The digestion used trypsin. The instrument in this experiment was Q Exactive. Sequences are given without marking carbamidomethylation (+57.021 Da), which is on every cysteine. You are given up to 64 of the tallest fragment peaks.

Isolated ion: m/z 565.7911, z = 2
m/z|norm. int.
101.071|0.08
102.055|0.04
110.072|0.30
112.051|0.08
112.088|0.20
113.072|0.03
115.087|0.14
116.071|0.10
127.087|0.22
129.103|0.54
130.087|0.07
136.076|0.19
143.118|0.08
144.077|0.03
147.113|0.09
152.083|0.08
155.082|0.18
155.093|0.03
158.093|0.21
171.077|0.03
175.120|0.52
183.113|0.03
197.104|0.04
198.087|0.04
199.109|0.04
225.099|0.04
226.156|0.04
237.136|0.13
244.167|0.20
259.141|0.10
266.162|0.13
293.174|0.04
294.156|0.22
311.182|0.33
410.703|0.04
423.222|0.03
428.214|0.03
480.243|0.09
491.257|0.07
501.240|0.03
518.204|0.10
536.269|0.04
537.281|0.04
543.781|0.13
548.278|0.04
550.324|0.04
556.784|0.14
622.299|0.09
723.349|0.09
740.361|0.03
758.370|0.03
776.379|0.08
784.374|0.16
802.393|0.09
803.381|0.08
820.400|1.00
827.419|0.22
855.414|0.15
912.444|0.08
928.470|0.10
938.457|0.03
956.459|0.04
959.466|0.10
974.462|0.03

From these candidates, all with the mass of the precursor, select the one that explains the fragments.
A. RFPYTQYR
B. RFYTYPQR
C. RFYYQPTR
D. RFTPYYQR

Option: C; peptide: RFYYQPTR.

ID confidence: 0.95
Marked peaks: 175.12 (y1) | 827.42 (y6) | 974.46 (y7) | 758.37 (b5) | 855.41 (b6) | 428.21 (b6 2+) | 956.46 (b7) | 158.09 (y1-NH3) | 259.14 (y2-NH3) | 740.36 (b5-H2O) | 938.46 (b7-H2O) | 928.47 (a7) | 556.78 (prec-H2O 2+) | 101.07 (Imm-Q) | 112.09 (Imm-R-NH3) | 136.08 (Imm-Y)